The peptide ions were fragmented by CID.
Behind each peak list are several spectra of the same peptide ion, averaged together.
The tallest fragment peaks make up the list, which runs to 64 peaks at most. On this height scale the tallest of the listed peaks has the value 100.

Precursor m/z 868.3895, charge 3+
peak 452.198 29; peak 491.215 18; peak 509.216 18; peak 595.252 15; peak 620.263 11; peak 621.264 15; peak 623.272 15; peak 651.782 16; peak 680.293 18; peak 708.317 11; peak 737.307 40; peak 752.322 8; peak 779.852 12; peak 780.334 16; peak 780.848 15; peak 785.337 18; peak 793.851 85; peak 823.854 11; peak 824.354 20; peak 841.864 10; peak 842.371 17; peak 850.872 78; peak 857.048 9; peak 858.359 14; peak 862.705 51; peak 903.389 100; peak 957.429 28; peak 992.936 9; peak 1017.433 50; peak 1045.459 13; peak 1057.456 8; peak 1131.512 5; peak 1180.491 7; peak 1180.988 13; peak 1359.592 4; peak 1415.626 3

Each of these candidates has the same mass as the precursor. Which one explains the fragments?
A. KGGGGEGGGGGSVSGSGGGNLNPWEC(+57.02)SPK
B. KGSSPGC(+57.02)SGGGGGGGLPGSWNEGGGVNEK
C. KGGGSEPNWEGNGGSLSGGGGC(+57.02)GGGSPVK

Answer: A (KGGGGEGGGGGSVSGSGGGNLNPWEC(+57.02)SPK). Matched ions (b and y): 21 for A, 4 for B and 1 for C.

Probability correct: 99%
Identified fragments:
452.198 y7²⁺
491.215 y4
509.216 y8²⁺
620.263 y5
623.272 b17²⁺
651.782 b18²⁺
680.293 b19²⁺
708.317 y13²⁺
737.307 b20²⁺
780.334 y15²⁺
780.848 y15²⁺ M+1
785.337 b21-NH3²⁺
793.851 b21²⁺
823.854 y16²⁺
824.354 y16²⁺ M+1
841.864 b22-H2O²⁺
842.371 b22-NH3²⁺
850.872 b22²⁺
858.359 b12
862.705 p-NH3³⁺
903.389 y7
957.429 b13
1017.433 y8
1180.491 b27²⁺
1180.988 y26²⁺
1359.592 b19
1415.626 y13